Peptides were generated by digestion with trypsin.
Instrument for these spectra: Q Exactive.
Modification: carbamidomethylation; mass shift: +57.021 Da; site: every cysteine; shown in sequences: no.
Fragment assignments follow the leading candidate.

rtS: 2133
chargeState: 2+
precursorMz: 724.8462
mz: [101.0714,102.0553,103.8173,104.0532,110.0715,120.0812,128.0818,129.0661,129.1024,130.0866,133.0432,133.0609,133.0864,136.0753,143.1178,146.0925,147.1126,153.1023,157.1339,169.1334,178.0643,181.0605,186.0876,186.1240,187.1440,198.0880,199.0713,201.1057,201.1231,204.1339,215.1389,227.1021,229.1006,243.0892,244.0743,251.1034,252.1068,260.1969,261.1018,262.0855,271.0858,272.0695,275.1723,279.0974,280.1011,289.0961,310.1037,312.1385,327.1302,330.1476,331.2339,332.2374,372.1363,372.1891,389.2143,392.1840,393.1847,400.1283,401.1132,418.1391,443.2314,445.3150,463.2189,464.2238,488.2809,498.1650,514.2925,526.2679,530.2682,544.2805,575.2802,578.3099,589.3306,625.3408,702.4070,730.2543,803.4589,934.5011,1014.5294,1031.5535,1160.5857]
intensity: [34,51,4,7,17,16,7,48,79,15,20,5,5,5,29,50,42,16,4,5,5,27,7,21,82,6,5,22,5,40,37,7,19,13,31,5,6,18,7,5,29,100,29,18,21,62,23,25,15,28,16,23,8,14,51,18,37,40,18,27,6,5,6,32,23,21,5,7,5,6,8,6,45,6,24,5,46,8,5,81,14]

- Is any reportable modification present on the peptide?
  No, there is none to report.

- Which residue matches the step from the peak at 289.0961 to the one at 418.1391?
  The gap amounts to 129.0430; the matching residue is glutamate (E) at residue mass 129.0426.

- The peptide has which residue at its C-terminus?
  Lysine, written K.

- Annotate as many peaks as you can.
  147.1126 y1 +K
204.1339 y2 +G
275.1723 y3 +A
389.2143 y4 +N
488.2809 y5 +V
589.3306 y6 +T
702.4070 y7 +I
803.4589 y8 +T
934.5011 y9 +M
1031.5535 y10 +P
1160.5857 y11 +E
289.0961 b2 +QC
418.1391 b3 +E
129.1024 y1-18
130.0866 y1-17
186.1240 y2-18
372.1891 y4-17
1014.5294 y10-17
271.0858 b2-18
272.0695 b2-17
400.1283 b3-18
401.1132 b3-17
498.1650 b4-17
730.2543 b6-17
101.0714 a1
261.1018 a2
129.0661 internal-AG
186.0876 internal-NA
187.1440 internal-TI-28
201.1057 internal-PM-28
201.1231 internal-TV
215.1389 internal-TI
227.1021 internal-EP
229.1006 internal-PM
312.1385 internal-PMT-18
330.1476 internal-PMT
443.2314 internal-PMTI
544.2805 internal-PMTIT
102.0553 E immonium
104.0532 M immonium
133.0432 C(cam) immonium

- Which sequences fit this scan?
  - QCEPMTITVNAGK | secure, 99%

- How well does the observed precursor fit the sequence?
  Calc. m/z 724.8472, error -1.4 ppm.

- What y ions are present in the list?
  y1, y2, y3, y4, y5, y6, y7, y8, y9, y10 and y11.

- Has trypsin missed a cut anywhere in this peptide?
  No.